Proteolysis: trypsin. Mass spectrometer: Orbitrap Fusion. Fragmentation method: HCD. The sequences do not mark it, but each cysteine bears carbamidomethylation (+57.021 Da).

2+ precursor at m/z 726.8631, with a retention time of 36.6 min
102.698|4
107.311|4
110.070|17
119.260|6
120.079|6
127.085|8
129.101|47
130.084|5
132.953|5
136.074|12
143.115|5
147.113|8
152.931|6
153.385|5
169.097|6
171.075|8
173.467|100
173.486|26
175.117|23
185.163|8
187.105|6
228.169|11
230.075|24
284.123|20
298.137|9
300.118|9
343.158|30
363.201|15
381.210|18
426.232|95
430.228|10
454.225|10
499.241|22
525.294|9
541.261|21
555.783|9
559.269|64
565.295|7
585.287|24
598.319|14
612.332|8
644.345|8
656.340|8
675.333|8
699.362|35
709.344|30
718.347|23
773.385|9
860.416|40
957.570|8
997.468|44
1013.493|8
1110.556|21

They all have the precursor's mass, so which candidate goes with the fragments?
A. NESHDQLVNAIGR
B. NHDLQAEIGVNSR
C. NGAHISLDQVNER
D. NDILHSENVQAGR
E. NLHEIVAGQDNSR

Best fit: D

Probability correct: 99%
Ions assigned: 110.070 [imm(H)] | 175.117 [y1] | 230.075 [b2] | 343.158 [b3] | 499.241 [y9(2+)] | 555.783 [y10(2+)] | 644.345 [y6] | 718.347 [precursor-NH3(2+)] | 773.385 [y7] | 860.416 [y8] | 997.468 [y9] | 1110.556 [y10]